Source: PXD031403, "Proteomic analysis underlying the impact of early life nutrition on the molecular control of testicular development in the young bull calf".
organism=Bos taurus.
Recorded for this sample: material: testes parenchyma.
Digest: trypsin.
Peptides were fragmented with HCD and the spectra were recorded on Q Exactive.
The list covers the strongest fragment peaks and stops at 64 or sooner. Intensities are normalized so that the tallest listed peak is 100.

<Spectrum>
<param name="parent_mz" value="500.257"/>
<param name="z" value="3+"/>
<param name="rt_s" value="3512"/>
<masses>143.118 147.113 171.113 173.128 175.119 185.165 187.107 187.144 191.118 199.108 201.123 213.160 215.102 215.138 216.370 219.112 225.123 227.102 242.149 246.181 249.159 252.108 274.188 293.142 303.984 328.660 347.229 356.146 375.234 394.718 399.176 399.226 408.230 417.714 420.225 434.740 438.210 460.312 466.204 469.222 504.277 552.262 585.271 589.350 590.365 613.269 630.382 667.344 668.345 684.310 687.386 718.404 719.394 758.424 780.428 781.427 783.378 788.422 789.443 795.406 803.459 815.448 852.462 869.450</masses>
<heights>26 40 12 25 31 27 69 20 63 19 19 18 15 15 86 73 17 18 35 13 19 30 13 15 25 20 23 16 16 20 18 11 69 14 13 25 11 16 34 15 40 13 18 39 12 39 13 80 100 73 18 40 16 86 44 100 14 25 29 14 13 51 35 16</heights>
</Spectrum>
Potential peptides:
1. DVNHFAPEELTVK	0.99
Modifications: none
Calculated mass: 1497.7464 Da
Bonds covered: 10 of 12
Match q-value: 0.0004
Species: Bos taurus
Precursor neutral mass: 1497.749 Da
Termini: one end was not made by the enzyme
Order not fixed by the main ion series: D1-V2, N3-H4
Fragment annotation: y1 147.113 | a2 187.107 | b2 215.102 | y2 246.181 | y3 347.229 | internal PEE 356.146 | internal NHF 399.176 | y7-H2O(2+) 399.226 | y7(2+) 408.230 | y8-H2O(2+) 434.740 | a4 438.210 | y4 460.312 | b4 466.204 | y5 589.350 | b5 613.269 | b6 684.310 | y6 718.404 | y7 815.448 | y8-NH3 869.450